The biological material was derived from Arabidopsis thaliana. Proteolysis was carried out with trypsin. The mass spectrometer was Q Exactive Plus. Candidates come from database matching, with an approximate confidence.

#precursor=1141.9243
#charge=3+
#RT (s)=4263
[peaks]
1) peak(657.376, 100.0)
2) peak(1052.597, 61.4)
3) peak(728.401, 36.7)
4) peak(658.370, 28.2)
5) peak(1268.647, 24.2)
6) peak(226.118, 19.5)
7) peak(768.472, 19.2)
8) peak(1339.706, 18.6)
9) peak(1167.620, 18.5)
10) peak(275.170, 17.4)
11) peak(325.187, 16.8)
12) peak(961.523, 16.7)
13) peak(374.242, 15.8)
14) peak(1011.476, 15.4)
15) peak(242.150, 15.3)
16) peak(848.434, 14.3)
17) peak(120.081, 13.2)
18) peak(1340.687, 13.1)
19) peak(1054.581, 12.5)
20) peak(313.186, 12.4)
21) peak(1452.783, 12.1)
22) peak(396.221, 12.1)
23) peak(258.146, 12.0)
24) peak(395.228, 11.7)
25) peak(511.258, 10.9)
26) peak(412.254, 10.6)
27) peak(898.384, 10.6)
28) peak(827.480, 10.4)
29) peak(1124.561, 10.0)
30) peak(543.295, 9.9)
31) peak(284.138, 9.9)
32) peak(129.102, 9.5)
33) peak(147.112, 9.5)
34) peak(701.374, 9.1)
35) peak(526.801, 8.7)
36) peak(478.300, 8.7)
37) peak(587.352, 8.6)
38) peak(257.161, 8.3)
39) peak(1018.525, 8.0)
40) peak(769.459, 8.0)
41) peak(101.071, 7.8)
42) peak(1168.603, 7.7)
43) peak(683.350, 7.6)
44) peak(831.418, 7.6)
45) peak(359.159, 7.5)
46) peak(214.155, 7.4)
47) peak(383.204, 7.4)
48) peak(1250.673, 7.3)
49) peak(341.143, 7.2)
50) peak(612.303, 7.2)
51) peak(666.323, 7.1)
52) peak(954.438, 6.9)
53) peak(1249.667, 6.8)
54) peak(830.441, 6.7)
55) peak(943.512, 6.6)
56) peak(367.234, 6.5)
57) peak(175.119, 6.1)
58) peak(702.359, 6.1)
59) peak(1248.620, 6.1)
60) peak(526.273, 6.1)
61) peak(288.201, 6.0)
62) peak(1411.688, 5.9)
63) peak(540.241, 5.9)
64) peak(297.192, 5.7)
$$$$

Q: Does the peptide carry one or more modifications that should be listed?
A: No reportable modification.

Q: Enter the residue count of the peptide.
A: Its length is 32 residues.

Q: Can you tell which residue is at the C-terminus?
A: K (lysine).

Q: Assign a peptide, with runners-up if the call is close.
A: QLAVMSAFLGPDQAATEQLLATDPQVAPWVQK, probability 99%

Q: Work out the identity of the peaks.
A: a1 101.071 | F immonium 120.081 | y1-H2O 129.102 | y1 147.112 | a2 214.155 | internal-PQ 226.118 | b2 242.150 | y2-H2O 257.161 | y2-NH3 258.146 | y2 275.170 | internal-PW 284.138 | b3 313.186 | internal-PQV 325.187 | internal-TEQ 359.159 | y3 374.242 | b4-NH3 395.228 | b4 412.254 | b5-NH3 526.273 | y9²⁺ 526.801 | b5 543.295 | y5 657.376 | b7-H2O 683.350 | b7 701.374 | y6 728.401 | y7 827.480 | b8-NH3 831.418 | b8 848.434 | b9-H2O 943.512 | b9 961.523 | b10 1018.525 | y9 1052.597 | y10 1167.620 | y11-H2O 1250.673 | y11 1268.647 | y12 1339.706 | b13-H2O 1340.687 | b14-H2O 1411.688 | y13 1452.783

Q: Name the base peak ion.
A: The peak at m/z 657.376 belongs to y5, i.e. the last 5 residues (PWVQK), charge 1+.